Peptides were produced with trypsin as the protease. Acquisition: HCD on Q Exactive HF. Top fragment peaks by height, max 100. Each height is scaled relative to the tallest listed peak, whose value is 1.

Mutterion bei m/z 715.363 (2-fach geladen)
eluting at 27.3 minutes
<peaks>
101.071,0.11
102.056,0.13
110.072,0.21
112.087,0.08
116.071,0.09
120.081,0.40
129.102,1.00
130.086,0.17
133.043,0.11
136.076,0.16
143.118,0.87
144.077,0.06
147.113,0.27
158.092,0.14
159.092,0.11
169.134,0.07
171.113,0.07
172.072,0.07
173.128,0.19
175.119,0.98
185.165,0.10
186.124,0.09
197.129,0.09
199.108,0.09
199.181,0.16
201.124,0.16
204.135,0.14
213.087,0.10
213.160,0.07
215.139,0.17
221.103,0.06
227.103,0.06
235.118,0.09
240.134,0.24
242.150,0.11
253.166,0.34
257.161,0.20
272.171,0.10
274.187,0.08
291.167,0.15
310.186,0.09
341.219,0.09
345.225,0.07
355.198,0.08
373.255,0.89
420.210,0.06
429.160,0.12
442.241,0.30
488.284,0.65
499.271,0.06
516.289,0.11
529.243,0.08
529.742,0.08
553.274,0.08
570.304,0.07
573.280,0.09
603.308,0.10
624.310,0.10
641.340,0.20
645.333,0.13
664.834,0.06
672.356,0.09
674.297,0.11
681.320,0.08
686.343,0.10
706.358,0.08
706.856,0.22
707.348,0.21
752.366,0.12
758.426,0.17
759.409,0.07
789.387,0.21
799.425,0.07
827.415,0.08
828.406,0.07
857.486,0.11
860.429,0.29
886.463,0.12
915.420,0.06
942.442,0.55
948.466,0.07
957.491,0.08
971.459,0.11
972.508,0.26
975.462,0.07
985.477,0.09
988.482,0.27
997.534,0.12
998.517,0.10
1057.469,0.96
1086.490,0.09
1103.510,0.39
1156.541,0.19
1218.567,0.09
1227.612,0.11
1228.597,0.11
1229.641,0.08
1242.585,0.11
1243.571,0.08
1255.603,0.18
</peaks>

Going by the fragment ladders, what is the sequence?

The precursor m/z of 715.363 at charge 2+ translates to a neutral mass of 1428.711 Da.

y-ion ladder, read starting at the C-terminus, from H2O plus a proton (19.018):
y1 175.119: +156.101 = R
y2 274.187: +99.068 = V
y3 373.255: +99.068 = V
y4 488.284: +115.029 = D
y5 603.308: +115.024 = D
y6 789.387: +186.079 = W
y7 860.429: +71.042 = A
y8 988.482: +128.053 = Q
y9 1103.510: +115.028 = D
Remainder from the last y ion to MH+: 326.21 = an open gap

Here is the b series, read from the N-terminus and starting from a proton (1.007):
b1 171.113: +170.106 = L/I with the terminal +57.02
b3 442.241: +271.128 = a gap that could be D + R
b4 570.304: +128.063 = Q
b5 641.340: +71.036 = A
b6 827.415: +186.075 = W
b7 942.442: +115.027 = D
b8 1057.469: +115.027 = D
b9 1156.541: +99.072 = V
b10 1255.603: +99.062 = V
Going from the last b ion to the whole peptide (MH+ minus water): 156.11 = R

From b 171.113, y 1103.510 and the neutral mass: 156.10 = R

The matching sequence is [+57.0215]-IRDQAWDDVVR, which has a calculated mass of 1428.711 Da. Note that the steps do not separate L from I.

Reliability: 0.85
Marked peaks: 175.119 y1 | 274.187 y2 | 373.255 y3 | 488.284 y4 | 603.308 y5 | 789.387 y6 | 860.429 y7 | 988.482 y8 | 1103.510 y9 | 171.113 b1 | 442.241 b3 | 570.304 b4 | 641.340 b5 | 827.415 b6 | 942.442 b7 | 1057.469 b8 | 529.243 b8++ | 1156.541 b9 | 1255.603 b10 | 158.092 y1-NH3 | 257.161 y2-NH3 | 971.459 y8-NH3 | 1086.490 y9-NH3 | 1242.585 y10-NH3 | 310.186 b2-NH3 | 553.274 b4-NH3 | 624.310 b5-NH3 | 143.118 a1 | 799.425 a6 | 1227.612 a10 | 706.358 precursor-H2O++ | 706.856 precursor-NH3++ | 101.071 immonium Q | 112.087 immonium R-NH3 | 159.092 immonium W | 529.742 b8++ isotope